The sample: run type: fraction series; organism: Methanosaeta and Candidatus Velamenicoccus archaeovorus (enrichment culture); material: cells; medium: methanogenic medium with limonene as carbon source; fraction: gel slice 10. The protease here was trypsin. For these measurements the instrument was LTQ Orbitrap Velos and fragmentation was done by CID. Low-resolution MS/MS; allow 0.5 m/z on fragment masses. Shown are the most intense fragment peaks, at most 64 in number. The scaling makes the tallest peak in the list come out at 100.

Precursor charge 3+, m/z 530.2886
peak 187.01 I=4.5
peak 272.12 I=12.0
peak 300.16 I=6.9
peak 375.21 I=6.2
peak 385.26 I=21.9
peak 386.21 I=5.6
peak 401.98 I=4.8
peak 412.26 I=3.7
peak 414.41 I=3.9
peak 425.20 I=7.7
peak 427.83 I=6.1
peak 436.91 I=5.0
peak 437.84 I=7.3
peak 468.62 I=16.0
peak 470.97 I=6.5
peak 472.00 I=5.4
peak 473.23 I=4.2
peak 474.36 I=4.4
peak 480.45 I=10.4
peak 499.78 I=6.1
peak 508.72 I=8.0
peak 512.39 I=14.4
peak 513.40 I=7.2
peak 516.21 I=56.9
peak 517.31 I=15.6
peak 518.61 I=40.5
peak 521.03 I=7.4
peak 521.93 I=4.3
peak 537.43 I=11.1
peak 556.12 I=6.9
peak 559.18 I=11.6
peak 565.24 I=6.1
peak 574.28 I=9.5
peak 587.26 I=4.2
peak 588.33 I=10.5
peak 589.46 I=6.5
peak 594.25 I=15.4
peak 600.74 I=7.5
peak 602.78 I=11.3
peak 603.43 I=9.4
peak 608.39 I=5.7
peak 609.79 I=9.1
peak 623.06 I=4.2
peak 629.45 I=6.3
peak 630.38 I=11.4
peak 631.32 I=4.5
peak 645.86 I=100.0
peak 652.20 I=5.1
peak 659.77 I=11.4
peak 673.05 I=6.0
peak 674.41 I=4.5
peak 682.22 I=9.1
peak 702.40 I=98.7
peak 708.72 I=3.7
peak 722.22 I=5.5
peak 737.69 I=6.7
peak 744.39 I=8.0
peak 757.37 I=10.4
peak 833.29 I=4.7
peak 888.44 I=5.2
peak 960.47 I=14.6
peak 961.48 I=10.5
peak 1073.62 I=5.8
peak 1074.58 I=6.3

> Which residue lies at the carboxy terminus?
R, that is, arginine.

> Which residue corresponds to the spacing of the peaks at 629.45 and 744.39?
Subtraction gives 114.94, which matches the residue mass of aspartate (D) (115.03).

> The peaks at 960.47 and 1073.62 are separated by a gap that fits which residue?
The two peaks differ by 113.15; this matches leucine or isoleucine (L/I), residue mass 113.08.

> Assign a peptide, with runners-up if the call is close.
LINAFASQDLMLPR [confident, 99%]

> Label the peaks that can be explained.
516.21 = y4, 385.26 = y3, 517.31 = y4 iso1, 594.25 = b11-H2O(2+) or b11-NH3(2+), 960.47 = b9, 272.12 = y2, 559.18 = b5, 659.77 = b12(2+), 630.38 = b6, 602.78 = b11(2+), 537.43 = b10(2+), 961.48 = b9 iso1, 480.45 = y8(2+), 682.22 = y12(2+), 744.39 = y6, 629.45 = y5, 1073.62 = b10, 386.21 = y3 iso1, 436.91 = y7(2+), 631.32 = b6 iso1, 412.26 = b4

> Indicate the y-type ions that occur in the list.
y2, y3, y4, y5, y6, y7, y8 and y12.

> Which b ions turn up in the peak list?
b4, b5, b6, b9, b10, b11 and b12.

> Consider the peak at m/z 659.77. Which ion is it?
m/z 659.77 is b12(2+): the first 12 residues (LINAFASQDLML), charge 2+.

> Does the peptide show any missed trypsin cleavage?
No missed cleavages.